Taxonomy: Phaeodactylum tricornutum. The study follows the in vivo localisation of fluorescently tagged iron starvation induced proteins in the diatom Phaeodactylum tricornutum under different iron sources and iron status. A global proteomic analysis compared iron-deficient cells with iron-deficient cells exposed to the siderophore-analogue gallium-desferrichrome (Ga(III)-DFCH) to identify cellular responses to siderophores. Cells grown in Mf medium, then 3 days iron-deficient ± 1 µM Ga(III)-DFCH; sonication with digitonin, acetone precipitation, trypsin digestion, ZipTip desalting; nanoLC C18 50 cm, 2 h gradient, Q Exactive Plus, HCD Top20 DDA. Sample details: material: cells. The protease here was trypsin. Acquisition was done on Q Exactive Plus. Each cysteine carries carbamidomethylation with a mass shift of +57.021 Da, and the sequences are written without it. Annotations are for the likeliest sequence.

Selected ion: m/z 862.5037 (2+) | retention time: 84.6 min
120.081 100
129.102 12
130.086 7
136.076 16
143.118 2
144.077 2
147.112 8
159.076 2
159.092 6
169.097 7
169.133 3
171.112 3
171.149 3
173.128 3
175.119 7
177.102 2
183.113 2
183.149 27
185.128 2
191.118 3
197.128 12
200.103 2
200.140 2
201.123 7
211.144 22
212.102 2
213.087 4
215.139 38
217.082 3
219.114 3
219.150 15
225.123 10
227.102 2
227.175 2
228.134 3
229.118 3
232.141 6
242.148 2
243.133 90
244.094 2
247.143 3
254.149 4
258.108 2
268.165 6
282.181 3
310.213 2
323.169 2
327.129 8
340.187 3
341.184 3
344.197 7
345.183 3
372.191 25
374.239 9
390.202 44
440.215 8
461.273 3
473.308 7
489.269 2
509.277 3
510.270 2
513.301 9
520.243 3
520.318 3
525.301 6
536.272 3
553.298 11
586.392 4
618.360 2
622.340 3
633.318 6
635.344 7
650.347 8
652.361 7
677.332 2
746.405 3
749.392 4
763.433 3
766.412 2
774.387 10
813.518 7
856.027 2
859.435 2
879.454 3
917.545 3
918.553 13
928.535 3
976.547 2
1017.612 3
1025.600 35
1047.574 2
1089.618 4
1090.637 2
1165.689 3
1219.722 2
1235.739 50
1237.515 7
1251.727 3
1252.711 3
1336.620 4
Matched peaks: 120.081 (immonium F); 243.133 (b2+); 1235.739 (y11+); 390.202 (b3+); 215.139 (a2+); 1025.600 (y9+); 183.149 (internal PL-CO); 372.191 (b3-H2O+); 211.144 (internal PL); 219.150 (internal FV-CO); 129.102 (y1-H2O+); 197.128 (internal VP); 553.298 (internal PDNLL); 225.123 (b2-H2O+); 374.239 (y3+); 513.301 (y9++); 440.215 (internal LPDN); 147.112 (y1+); 650.347 (internal PLPDNL); 327.129 (internal PDN); 652.361 (internal PDNLLV); 473.308 (y4+); 344.197 (internal FVP); 130.086 (y1-NH3+); 813.518 (y7+); 213.087 (internal PD); 586.392 (y5+); 461.273 (a4+); 228.134 (internal NL); 169.133 (internal VP-CO); 928.535 (y8+); 247.143 (internal FV); 489.269 (b4+); 310.213 (internal VPL); 200.140 (internal NL-CO); 227.175 (internal LL)
Sequences that fit:
1. ELFVPLPDNLLVNLK (confidence 0.99)
PTMs: none | Calculated monoisotopic mass: 1722.9920 Da | Mass error: +0.5 ppm | Matched intensity: 72% | From protein: Uncharacterized protein (PTTT1_LOCUS7803, A0A8J9S126) | Position in protein: 202-216 | Precursor neutral mass: 1722.993 Da | Stretches of unproven order: E1-L2, P5-L6, N9-L10, N13-L14